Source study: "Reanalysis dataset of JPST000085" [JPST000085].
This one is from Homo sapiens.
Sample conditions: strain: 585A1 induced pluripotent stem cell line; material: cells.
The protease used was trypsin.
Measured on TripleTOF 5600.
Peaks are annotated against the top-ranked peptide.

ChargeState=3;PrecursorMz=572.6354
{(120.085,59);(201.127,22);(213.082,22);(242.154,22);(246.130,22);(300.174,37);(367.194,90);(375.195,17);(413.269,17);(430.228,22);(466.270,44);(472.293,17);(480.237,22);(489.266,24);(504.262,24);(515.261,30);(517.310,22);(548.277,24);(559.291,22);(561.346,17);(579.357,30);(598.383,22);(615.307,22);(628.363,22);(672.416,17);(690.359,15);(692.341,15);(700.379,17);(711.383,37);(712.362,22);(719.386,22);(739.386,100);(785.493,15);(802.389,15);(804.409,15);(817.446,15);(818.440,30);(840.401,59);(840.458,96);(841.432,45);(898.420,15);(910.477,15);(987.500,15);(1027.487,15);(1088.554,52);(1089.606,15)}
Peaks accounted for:
b2	300.174
y4	466.270
y5	579.357
b6-18	711.383
y6	739.386
y8	987.500
y9	1088.554
Best candidate: LWSLQTFTC(+57.02)LVGYK
Confidence: 99%
Modifications: carbamidomethylation on C9
Theoretical neutral mass: 1714.8753 Da
Bonds covered: 6 of 13
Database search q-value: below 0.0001
Protein match: Transcription initiation factor TFIID subunit 5 (TAF5, Q15542)
Residues: 569-582
Organism: Homo sapiens
Neutral mass: 1714.884 Da